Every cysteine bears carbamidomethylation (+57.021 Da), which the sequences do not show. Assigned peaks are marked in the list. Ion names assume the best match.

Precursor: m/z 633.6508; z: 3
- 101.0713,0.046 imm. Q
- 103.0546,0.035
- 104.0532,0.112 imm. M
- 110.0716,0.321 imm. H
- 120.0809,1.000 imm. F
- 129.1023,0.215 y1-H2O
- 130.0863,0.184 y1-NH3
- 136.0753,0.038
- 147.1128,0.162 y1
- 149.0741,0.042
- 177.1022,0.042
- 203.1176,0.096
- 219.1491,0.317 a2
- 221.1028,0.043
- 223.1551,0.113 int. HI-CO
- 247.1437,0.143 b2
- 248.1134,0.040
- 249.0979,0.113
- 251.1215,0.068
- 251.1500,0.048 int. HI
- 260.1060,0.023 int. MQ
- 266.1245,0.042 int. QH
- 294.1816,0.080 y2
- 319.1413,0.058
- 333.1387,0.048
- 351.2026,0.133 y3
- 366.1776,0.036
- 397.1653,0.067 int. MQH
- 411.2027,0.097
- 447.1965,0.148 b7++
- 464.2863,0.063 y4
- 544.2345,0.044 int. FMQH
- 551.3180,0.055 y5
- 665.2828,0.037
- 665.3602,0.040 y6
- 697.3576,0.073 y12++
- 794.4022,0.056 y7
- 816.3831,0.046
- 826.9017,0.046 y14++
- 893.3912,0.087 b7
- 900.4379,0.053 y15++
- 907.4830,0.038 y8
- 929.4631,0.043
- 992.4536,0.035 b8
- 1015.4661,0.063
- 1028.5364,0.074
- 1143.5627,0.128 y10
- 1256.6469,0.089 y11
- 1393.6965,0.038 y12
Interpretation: VFMQHIDVLENSLGFK with a sodium ion in place of a proton (+21.982 Da); the site is not settled - 0.90

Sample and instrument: The sample is from Rattus norvegicus. Sample conditions: method: nanoLC-MS/MS, data-dependent acquisition, label-free. Digestion: trypsin.